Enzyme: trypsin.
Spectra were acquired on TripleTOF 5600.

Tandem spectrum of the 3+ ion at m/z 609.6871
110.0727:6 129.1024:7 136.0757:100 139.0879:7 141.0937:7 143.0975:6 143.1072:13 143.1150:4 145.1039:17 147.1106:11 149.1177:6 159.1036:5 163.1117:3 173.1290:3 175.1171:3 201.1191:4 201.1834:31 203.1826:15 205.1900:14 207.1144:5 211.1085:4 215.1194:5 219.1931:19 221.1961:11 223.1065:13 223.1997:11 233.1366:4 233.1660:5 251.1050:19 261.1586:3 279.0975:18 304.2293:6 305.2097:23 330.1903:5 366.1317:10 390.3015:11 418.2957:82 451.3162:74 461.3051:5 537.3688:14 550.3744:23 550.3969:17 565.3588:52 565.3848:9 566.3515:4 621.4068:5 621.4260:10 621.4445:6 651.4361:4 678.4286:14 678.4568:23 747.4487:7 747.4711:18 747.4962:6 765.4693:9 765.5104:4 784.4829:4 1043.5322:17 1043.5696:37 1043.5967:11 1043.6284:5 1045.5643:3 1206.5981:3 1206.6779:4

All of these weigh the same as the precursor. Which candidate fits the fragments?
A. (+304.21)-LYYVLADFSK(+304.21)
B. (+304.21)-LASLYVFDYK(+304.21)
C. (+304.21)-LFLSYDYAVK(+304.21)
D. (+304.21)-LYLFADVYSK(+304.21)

The answer is C, (+304.21)-LFLSYDYAVK(+304.21).

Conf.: 99%
Fragment ions: [(136.0757, "immonium Y"), (233.1660, "int FL-CO"), (261.1586, "int FL"), (279.0975, "int YD"), (305.2097, "intact tag"), (366.1317, "int SYD"), (390.3015, "a1"), (418.2957, "b1"), (451.3162, "y1"), (537.3688, "a2"), (550.3969, "y2"), (565.3588, "b2"), (621.4260, "y3"), (678.4568, "b3"), (747.4711, "b4-H2O"), (765.4693, "b4"), (784.4829, "y4"), (1043.5696, "b6"), (1045.5643, "y6-NH3")]